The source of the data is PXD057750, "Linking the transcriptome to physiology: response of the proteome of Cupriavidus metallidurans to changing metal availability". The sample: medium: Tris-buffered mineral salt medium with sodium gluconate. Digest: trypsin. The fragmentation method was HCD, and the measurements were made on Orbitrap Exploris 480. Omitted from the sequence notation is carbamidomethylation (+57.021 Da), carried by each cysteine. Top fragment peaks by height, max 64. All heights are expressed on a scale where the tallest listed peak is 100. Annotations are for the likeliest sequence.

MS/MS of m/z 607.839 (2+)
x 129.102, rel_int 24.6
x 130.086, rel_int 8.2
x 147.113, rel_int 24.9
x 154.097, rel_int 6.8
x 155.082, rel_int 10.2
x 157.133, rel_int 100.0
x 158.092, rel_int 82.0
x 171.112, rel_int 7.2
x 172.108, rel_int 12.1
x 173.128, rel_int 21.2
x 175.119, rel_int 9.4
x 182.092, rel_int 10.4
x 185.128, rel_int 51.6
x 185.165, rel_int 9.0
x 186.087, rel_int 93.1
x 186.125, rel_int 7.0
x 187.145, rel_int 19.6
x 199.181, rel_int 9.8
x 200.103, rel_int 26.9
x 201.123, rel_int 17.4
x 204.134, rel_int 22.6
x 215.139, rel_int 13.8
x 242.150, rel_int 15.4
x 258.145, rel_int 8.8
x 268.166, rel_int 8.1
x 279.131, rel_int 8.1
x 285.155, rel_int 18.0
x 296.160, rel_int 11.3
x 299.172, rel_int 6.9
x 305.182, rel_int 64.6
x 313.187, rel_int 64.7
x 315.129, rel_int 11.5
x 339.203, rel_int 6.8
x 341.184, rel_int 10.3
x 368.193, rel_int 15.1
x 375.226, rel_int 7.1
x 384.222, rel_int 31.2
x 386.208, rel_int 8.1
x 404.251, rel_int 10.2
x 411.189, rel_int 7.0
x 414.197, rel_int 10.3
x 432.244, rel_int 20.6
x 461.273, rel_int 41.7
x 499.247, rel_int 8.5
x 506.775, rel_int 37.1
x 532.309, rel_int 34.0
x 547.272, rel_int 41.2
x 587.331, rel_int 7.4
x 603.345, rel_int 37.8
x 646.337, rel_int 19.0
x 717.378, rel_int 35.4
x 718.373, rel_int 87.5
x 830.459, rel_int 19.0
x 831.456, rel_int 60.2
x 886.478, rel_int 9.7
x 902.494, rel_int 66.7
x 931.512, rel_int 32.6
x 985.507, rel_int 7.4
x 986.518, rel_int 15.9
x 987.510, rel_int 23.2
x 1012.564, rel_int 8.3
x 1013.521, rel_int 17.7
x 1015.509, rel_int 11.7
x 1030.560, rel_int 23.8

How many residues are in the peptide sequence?
Its length is 13 residues.

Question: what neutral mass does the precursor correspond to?
With 1.00728 as the proton mass, (m/z − 1.00728) × 2 = 1213.663 Da.

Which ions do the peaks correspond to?
147.113	y1+ +K
204.134	y2+ +G
305.182	y3+ +T
404.251	y4+ +V
461.273	y5+ +G
532.309	y6+ +A
603.345	y7+ +A
718.373	y8+ +D
831.456	y9+ +I
902.494	y10+ +A
1030.560	y11+ +Q
185.128	b2+ +AL
313.187	b3+ +Q
384.222	b4+ +A
129.102	y1-H2O+
130.086	y1-NH3+
186.125	y2-H2O+
258.145	y6-NH3++
1013.521	y11-NH3+
506.775	y11-H2O++
296.160	b3-NH3+
157.133	a2+
172.108	int QA-CO
173.128	int VT-CO
200.103	int QA
201.123	int VT
242.150	int LQ
299.172	int AAGV
315.129	int DAAG

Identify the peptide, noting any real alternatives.
ALQAIDAAGVTGK [high]

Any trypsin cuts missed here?
The peptide contains none.

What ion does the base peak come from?
Peak m/z 157.133 -> a2+: the first 2 residues (AL), charge 1+, minus CO.